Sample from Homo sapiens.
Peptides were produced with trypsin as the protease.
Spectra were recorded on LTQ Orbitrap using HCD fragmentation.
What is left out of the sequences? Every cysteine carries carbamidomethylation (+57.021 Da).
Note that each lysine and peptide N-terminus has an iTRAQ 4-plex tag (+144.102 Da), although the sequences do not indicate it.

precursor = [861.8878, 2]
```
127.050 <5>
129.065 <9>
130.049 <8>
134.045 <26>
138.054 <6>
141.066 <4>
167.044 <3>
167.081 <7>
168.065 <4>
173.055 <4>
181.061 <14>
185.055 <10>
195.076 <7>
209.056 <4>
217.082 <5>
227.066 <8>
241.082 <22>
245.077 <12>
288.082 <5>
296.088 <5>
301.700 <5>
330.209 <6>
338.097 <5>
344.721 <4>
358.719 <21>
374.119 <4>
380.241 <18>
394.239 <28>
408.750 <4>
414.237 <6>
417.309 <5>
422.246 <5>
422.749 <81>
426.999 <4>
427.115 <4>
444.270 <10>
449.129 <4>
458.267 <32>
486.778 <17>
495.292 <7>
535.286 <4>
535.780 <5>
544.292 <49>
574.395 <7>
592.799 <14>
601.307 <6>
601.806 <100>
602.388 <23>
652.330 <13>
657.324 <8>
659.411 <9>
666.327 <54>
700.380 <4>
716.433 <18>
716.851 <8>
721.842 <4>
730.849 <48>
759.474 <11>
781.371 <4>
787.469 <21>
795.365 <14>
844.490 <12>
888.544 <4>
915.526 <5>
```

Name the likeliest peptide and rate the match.
KGQGGAGAGDDEEED, high, 99%

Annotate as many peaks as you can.
* 134.05 = y1+
* 417.31 = b1+
* 602.39 = b3+
* 659.41 = b4+
* 716.43 = b5+
* 787.47 = b6+
* 844.49 = b7+
* 422.75 = b7++
* 915.53 = b8+
* 458.27 = b8++
* 486.78 = b9++
* 544.29 = b10++
* 601.81 = b11++
* 666.33 = b12++
* 730.85 = b13++
* 795.37 = b14++
* 245.08 = y2-H2O+
* 374.12 = y3-H2O+
* 414.24 = b7-NH3++
* 535.29 = b10-H2O++
* 535.78 = b10-NH3++
* 592.80 = b11-H2O++
* 657.32 = b12-H2O++
* 721.84 = b13-H2O++
* 574.40 = a3+
* 759.47 = a6+
* 129.07 = internal-GA
* 173.06 = internal-GD
* 288.08 = internal-GDD

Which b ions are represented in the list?
b1, b3, b4, b5, b6, b7, b8, b9, b10, b11, b12, b13 and b14.

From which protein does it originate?
Small ribosomal subunit protein uS4 (RPS9, P46781), residues 180 to 194.

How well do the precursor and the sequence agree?
The deviation from the calculated m/z of 861.8865 is +1.5 ppm.